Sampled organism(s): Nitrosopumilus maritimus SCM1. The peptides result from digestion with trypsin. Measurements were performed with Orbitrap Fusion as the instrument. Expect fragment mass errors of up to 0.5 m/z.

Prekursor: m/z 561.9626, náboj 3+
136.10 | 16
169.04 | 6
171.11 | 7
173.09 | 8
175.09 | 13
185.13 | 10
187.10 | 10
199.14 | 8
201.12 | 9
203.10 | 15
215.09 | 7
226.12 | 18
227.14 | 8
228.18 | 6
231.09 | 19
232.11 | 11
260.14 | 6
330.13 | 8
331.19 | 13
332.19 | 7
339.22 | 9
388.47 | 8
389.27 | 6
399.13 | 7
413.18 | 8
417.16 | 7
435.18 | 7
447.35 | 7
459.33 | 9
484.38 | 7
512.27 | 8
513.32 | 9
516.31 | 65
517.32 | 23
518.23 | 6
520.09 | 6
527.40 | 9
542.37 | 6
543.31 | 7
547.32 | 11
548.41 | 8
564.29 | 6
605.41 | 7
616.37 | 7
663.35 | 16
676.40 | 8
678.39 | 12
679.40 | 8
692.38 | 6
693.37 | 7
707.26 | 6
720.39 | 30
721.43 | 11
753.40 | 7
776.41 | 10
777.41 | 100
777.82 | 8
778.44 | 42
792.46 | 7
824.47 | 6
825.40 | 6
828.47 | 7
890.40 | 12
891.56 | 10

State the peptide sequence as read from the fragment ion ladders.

The precursor ion (m/z 561.9626, charge 3+) has a neutral mass of 1682.866 Da.

Here is the y series, read from the C-terminus and starting from water plus a proton (19.018):
y1 175.09: +156.07 = R
y2 232.11: +57.02 = G
y3 331.19: +99.08 = V
y4 459.33: +128.14 = K/Q
y5 516.31: +56.98 = G
y6 663.35: +147.04 = F
y7 720.39: +57.04 = G
y8 777.41: +57.02 = G
y9 890.40: +112.99 = L/I
From the final y ion to the whole peptide (MH+): 793.47 = a gap (residues unknown)

b ladder, read from the N-terminal end, beginning with a proton (1.007):
b2 231.09: +230.08 = a gap consistent with D + D, or E + T, or M + V
b3 330.13: +99.04 = V
b4 417.16: +87.03 = S
b6 693.37: +276.21 = a gap consistent with E + F, or E + M(+15.99), or L/I + Y

From b 693.37, y 890.40 and the neutral mass: 101.11 = T

Partial sequence: [230.08 Da]VS[276.21 Da]TLGGFG(K/Q)VGR. Leu and Ile weigh the same, so both are written L.

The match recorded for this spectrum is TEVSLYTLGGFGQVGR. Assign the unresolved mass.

The gap of 230.08 is TE, calculated 230.090.
The gap of 276.21 is LY, calculated 276.147.
Calculated mass 1682.863 Da; observed 1682.866 Da.

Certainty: 99%
Ion assignments: y1 (175.09); y2 (232.11); y3 (331.19); y4 (459.33); y5 (516.31); y6 (663.35); y7 (720.39); y8 (777.41); y9 (890.40); b2 (231.09); b3 (330.13); b4 (417.16); b6 (693.37); y2-NH3 (215.09); b5-H2O (512.27); b7-H2O (776.41); a2 (203.10); imm Y (136.10); y5 13C (517.32); y7 13C (721.43)